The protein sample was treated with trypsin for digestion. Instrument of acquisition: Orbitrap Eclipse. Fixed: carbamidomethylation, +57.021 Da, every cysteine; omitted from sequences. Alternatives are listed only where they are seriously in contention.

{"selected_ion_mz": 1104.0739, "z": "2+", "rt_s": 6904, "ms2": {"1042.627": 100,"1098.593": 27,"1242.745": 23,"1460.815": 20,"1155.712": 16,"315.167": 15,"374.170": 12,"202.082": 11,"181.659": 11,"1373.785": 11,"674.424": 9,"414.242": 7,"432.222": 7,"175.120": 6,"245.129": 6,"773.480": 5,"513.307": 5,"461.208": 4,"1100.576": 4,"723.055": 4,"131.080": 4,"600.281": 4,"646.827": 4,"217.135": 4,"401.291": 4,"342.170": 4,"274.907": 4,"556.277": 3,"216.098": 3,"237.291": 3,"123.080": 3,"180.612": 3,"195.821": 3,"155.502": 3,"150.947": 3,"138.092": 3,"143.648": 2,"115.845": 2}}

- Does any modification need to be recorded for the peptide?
  No, there is none to report.

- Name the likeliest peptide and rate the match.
  SANTPFESMSLPATVTATLLR, probability 0.99

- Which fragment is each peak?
  131.080 = a2+, 175.120 = y1+, 216.098 = NT internal, 217.135 = PF-CO internal, 245.129 = PF internal, 374.170 = b4+, 401.291 = y3+, 461.208 = PFES internal, 513.307 = y10-NH3++, 600.281 = b6-H2O+, 674.424 = y6+, 1042.627 = y10+, 1155.712 = y11+, 1242.745 = y12+, 1373.785 = y13+, 1460.815 = y14+

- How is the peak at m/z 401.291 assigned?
  That's y3+ at m/z 401.291, in other words the last 3 residues (LLR), charge 1+.

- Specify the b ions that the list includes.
  b4.

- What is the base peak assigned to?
  The annotation at m/z 1042.627 is y10+, which stands for the last 10 residues (PATVTATLLR), charge 1+.

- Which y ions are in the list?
  y1, y3, y6, y10, y11, y12, y13 and y14.